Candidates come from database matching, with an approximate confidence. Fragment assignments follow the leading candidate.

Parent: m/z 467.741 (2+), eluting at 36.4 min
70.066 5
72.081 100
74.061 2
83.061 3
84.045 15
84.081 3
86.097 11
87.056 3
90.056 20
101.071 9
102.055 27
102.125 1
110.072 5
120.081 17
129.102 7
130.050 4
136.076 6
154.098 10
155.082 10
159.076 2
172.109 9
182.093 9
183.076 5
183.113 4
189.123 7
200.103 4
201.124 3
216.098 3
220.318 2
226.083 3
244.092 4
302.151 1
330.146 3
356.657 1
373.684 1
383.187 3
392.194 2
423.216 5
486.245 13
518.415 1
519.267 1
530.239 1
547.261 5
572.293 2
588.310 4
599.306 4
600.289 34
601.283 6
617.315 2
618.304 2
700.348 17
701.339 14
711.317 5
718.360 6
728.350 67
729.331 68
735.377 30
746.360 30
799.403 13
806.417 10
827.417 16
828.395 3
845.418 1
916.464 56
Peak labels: 90.056 y1; 189.123 y2; 588.310 y5; 735.377 y6; 806.417 y7; 200.103 b2; 617.315 b5; 746.360 b6; 373.684 b6^2+; 845.418 b7; 423.216 b7^2+; 182.093 b2-H2O; 183.076 b2-NH3; 330.146 b3-NH3; 486.245 b4-NH3; 599.306 b5-H2O; 600.289 b5-NH3; 728.350 b6-H2O; 729.331 b6-NH3; 827.417 b7-H2O; 828.395 b7-NH3; 101.071 a1; 172.109 a2; 718.360 a6; 216.098 int. NE-CO; 226.083 int. NE-H2O; 244.092 int. NE; 547.261 int. FRNE; 72.081 Imm-V; 84.045 Imm-E-H2O; 87.056 Imm-N; 102.055 Imm-E; 120.081 Imm-F
Proposed peptide: QAFRNEVA (99%)
Formula: C40H63N13O13; Calculated mass: 933.4668 Da; Share of listed intensity explained: 72%; Cleavages seen: 6 of 7; From protein: RAF proto-oncogene serine/threonine-protein kinase (RAF1, P04049); Precursor neutral mass: 933.467 Da

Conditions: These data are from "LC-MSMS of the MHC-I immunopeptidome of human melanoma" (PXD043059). Species sampled: Homo sapiens. Recorded for this sample: extract: MHC class I immunoprecipitated peptides. The peptides were not produced by a protease digestion step. Instrument for these spectra: orbitrap.